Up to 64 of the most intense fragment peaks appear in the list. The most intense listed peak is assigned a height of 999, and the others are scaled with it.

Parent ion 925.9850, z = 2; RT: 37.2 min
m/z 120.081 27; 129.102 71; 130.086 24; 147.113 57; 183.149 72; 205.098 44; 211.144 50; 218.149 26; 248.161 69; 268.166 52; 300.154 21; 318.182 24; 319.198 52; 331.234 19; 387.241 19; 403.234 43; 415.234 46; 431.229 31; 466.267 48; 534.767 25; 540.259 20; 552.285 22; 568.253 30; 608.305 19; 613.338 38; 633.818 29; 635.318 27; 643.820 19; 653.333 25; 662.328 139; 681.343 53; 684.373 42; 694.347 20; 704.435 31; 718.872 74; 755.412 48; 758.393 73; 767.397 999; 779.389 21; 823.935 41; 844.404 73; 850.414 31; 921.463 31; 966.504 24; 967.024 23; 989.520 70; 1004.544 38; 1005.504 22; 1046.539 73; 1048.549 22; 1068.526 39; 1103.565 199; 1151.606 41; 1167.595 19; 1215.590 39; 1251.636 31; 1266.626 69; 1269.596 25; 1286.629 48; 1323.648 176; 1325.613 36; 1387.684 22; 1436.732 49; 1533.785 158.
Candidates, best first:
* FGIPLGYGGPHAAFFATK	99%
PTMs: none | Elemental formula: C91H127N21O21 | Monoisotopic mass: 1849.9515 Da | Explained intensity: 76% | Bond coverage: 15 of 17 | From protein: Glycine dehydrogenase (decarboxylating) (gcvP, F0RED0) | Protein positions: 269-286
Peaks accounted for: {"y1+": 147.11, "y2+": 248.16, "y3+": 319.20, "y4+": 466.27, "y5+": 613.34, "y6+": 684.37, "y7+": 755.41, "y9+": 989.52, "y10+": 1046.54, "y11+": 1103.57, "y11++": 552.29, "y12+": 1266.63, "y12++": 633.82, "y13+": 1323.65, "y13++": 662.33, "y14+": 1436.73, "y14++": 718.87, "y15+": 1533.79, "y15++": 767.40, "y16++": 823.94, "b2+": 205.10, "b3+": 318.18, "b4+": 415.23, "b12+": 1167.60, "y1-H2O+": 129.10, "y1-NH3+": 130.09, "y15-H2O++": 758.39, "a4+": 387.24, "int(IP-CO)": 183.15, "int(IP)": 211.14, "int(GIP)": 268.17, "int(PLGY)": 431.23, "immonium F": 120.08}

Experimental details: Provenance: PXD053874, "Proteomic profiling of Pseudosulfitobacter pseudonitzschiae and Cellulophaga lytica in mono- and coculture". Organisms in this study: Cellulophaga lytica and Pseudosulfitobacter pseudonitzschiae. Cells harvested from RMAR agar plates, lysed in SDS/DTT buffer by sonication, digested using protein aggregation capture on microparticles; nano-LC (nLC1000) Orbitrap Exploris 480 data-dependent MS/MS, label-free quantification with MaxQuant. Enzyme used for proteolysis: trypsin. Acquisition details: instrument Orbitrap Exploris 480, fragmentation HCD.